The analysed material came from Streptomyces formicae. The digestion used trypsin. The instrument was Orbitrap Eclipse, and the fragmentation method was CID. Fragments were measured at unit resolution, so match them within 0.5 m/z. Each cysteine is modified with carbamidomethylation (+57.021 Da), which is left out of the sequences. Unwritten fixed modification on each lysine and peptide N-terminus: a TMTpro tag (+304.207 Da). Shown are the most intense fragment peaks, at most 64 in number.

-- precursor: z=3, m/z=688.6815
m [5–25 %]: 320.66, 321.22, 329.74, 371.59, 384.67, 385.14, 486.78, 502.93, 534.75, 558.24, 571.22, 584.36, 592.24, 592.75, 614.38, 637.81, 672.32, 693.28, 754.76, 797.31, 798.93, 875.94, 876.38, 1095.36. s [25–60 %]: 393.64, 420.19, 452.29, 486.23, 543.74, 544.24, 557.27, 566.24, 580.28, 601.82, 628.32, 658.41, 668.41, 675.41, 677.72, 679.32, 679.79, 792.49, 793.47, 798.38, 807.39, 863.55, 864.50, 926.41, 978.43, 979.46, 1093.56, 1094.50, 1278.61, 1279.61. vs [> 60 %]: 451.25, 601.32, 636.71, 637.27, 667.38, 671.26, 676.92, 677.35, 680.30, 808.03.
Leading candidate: DHTQGQDDALLDIYR [99%]
Elemental formula: C82[13C]7H139N23[15N]2O31
Calculated monoisotopic mass: 2063.0244 Da
Precursor error: -0.9 ppm
Intensity explained: 44%
Species: Streptomyces formicae
Order taken from the database: G5-Q6, I13-R15
Explained peaks: 451.25 -> y3, 566.24 -> y4, 679.32 -> y5, 792.49 -> y6, 863.55 -> y7, 978.43 -> y8, 1093.56 -> y9, 1278.61 -> y11, 754.76 -> y13 2+, 420.19 -> b1, 557.27 -> b2, 658.41 -> b3, 329.74 -> b3 2+, 393.64 -> b4 2+, 486.23 -> b6 2+, 544.24 -> b7 2+, 601.32 -> b8 2+, 637.27 -> b9 2+, 693.28 -> b10 2+, 807.39 -> b12 2+, 534.75 -> b7-H2O 2+, 592.24 -> b8-H2O 2+, 798.38 -> b12-H2O 2+, 452.29 -> y3 isotope, 558.24 -> b2 isotope, 979.46 -> y8 isotope, 1094.50 -> y9 isotope